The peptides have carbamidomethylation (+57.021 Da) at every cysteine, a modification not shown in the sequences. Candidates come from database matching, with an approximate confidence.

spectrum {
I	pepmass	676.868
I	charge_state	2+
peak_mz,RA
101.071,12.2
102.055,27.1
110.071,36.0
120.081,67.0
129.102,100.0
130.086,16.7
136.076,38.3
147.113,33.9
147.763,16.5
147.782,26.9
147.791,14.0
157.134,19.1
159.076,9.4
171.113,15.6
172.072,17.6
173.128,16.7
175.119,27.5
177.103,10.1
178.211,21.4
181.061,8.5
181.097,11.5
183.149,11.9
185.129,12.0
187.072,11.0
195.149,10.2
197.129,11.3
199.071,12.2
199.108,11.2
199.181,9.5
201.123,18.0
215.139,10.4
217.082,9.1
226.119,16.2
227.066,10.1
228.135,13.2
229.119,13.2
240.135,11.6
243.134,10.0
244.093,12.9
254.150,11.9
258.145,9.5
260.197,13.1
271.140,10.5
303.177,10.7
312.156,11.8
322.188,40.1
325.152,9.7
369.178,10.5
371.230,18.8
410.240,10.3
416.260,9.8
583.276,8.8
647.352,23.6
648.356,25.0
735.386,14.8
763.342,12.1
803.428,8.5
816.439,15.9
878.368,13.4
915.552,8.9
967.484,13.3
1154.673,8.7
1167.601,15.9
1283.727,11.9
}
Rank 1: no peptide assigned
Measured neutral mass: 1351.721 Da

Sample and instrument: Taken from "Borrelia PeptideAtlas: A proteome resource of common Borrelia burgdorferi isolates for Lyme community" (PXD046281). The sample derives from Borreliella burgdorferi. Sample conditions: run type: fraction series; strain: B31-5A4; extract: total proteome, high pH reversed-phase fractionation; fraction: fraction 11.